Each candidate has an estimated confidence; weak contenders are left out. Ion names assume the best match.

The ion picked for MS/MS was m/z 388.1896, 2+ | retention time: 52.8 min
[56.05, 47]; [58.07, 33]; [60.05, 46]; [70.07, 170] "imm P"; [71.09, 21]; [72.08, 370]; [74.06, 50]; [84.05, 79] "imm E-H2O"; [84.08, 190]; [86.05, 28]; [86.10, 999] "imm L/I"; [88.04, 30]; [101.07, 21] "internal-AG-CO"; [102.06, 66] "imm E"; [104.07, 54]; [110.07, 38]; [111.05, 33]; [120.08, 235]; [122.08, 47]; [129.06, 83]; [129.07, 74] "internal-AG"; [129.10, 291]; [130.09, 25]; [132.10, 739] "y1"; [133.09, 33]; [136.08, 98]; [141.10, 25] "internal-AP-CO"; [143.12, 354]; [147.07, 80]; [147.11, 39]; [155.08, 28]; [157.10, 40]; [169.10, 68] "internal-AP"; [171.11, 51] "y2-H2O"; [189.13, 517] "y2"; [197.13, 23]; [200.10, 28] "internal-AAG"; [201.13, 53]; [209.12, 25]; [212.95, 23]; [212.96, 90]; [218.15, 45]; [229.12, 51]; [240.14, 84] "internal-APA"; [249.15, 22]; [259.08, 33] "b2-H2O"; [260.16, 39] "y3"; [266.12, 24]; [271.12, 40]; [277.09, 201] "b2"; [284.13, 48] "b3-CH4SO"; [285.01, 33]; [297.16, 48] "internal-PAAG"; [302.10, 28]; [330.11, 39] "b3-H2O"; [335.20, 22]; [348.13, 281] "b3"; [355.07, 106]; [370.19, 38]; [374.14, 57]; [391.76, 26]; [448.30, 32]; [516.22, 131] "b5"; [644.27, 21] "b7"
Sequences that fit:
1. M(+15.99)EAPAAGL 99%
Mods: oxidation on M1
Share of listed intensity explained: 55%
Protein: Dolichyl-diphosphooligosaccharide--protein glycosyltransferase subunit 1 (RPN1, P04843)
Taxon: Homo sapiens

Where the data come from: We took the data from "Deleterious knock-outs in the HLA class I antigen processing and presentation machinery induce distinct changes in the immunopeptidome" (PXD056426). The sample was taken from Homo sapiens. The sample: strain: HAP1; material: cultured cells; extract: HLA class I immunopeptides (W6/32 immunoprecipitation). Which protease was used? None; the peptides were measured undigested. The spectra come from Q Exactive HF, and fragmentation was by HCD.